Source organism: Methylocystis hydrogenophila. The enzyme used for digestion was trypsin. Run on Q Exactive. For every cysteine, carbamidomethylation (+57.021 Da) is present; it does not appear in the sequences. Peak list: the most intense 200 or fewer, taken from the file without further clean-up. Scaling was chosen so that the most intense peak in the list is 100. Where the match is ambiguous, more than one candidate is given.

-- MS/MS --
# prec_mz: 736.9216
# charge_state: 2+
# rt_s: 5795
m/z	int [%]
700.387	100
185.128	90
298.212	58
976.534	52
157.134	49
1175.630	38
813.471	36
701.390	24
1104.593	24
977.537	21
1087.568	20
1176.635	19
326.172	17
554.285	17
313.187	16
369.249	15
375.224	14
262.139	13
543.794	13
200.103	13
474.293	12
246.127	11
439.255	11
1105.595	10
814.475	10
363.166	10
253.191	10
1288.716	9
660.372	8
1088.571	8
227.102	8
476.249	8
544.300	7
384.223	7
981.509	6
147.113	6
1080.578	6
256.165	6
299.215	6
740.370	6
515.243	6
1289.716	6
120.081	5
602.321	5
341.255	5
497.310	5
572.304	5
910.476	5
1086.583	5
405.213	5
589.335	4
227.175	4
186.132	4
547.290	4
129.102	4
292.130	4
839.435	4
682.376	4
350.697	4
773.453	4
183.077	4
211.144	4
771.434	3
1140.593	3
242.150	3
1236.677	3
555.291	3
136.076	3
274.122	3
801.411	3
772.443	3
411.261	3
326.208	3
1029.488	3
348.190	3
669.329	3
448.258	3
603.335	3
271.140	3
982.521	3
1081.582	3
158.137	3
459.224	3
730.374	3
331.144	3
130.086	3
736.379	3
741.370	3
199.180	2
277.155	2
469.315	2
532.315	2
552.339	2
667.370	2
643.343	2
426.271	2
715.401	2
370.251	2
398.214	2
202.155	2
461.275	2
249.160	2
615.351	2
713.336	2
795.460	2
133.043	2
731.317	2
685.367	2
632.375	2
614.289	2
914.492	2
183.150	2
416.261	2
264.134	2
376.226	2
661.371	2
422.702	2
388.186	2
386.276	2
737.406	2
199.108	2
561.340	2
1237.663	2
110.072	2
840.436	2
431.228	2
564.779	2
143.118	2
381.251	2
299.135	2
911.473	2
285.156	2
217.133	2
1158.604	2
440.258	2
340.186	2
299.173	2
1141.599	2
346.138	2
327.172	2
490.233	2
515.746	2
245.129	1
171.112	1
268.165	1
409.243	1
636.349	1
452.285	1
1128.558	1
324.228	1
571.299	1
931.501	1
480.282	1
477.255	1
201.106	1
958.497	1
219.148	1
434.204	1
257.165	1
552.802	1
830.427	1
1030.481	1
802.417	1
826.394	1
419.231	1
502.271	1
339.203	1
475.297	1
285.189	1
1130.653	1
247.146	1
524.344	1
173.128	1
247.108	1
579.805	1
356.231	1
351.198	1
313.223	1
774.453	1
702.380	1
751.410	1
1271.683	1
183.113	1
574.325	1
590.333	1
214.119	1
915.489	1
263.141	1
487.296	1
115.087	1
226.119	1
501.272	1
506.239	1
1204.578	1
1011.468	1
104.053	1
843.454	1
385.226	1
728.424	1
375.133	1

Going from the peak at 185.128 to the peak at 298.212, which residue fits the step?
The step is 113.084; leucine or isoleucine (L/I) has residue mass 113.084 and matches it.

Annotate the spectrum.
y1 +K at 147.113, y2 +D at 262.139, y3 +I at 375.224, y4 +V at 474.293, y5 +E at 603.335, y6 +P at 700.387, y6^2 at 350.697, y7 +L at 813.471, y8 +Y at 976.534, y9 +Q at 1104.593, y9^2 at 552.802, y10 +A at 1175.630, y11 +L at 1288.716, b2 +AL at 185.128, b3 +L at 298.212, b4 +A at 369.249, b5 +Q at 497.310, b6 +Y at 660.372, b7 +L at 773.453, y1-H2O at 129.102, y1-NH3 at 130.086, y6-H2O at 682.376, y7-H2O at 795.460, y9-H2O at 1086.583, y9-NH3 at 1087.568, y9-H2O^2 at 543.794, y10-NH3 at 1158.604, y10-NH3^2 at 579.805, y11-NH3 at 1271.683, y11-NH3^2 at 636.349, b5-NH3 at 480.282, b6-NH3 at 643.343, a2 at 157.134, a4 at 341.255, a5 at 469.315, a6 at 632.375, internal LP-CO at 183.150, internal PE-CO at 199.108, internal LL-CO at 199.180, internal AQ at 200.103, internal LP at 211.144, internal PE at 227.102, internal LL at 227.175, internal YL-CO at 249.160, internal QY-CO at 264.134, internal YL at 277.155, internal QY at 292.130, internal LAQ at 313.187, internal PEV at 326.172, internal LPE at 340.186, internal AQY at 363.166, internal QYL at 405.213, internal LLAQ at 426.271, internal LPEV at 439.255, internal LAQY at 476.249, internal PEVID at 554.285, imm. Y at 136.076, a2+i at 158.137, b2+i at 186.132, internal AQ+i at 201.106, y2+i at 263.141, b3+i at 299.215, internal PEV+i at 327.172, y6^2+i at 351.198, b4+i at 370.251, y3+i at 376.226, internal LPEV+i at 440.258, y4+i at 475.297, internal LAQY+i at 477.255, y9-H2O^2+i at 544.300, internal PEVID+i at 555.291, b6+i at 661.371, y6+i at 701.390, b7+i at 774.453, y7+i at 814.475, y8+i at 977.537, y9-NH3+i at 1088.571, y9+i at 1105.595, y10+i at 1176.635, y11+i at 1289.716

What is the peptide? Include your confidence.
ALLAQYLPEVIDK (0.99)

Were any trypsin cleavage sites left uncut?
Missed cleavages: none.

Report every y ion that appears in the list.
y1, y2, y3, y4, y5, y6, y7, y8, y9, y10 and y11.